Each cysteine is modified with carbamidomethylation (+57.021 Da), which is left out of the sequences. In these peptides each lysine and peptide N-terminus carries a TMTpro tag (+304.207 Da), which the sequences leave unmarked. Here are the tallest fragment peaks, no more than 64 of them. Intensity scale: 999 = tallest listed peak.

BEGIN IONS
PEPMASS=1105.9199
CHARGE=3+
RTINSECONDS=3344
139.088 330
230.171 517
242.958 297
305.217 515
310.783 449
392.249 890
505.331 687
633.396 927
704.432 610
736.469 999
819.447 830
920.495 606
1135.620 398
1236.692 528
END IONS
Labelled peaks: y3 +KER 736.469, b1 +S 392.249, b2 +L 505.331, b3 +Q 633.396, b4 +A 704.432, b5 +D 819.447, b6 +T 920.495, b8 +TN 1135.620, intact tag 305.217
Match: SLQADTTNTDTALTTLEEALADKER, fairly confident
Mods: only the fixed ones
Monoisotopic mass: 3314.7339 Da
Explained intensity: 75%
Bonds covered: 8 of 24
Neutral mass: 3314.738 Da
Order taken from the database: T7-N8, T9-D22, K23-R25

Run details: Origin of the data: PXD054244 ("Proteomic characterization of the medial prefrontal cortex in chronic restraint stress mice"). Sample organism: Mus musculus. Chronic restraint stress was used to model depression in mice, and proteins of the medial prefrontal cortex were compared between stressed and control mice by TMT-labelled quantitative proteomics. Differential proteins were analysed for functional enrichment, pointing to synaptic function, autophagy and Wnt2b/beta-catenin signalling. Sample details: material: medial prefrontal cortex. Digested with trypsin. Instrument: Orbitrap Fusion Lumos.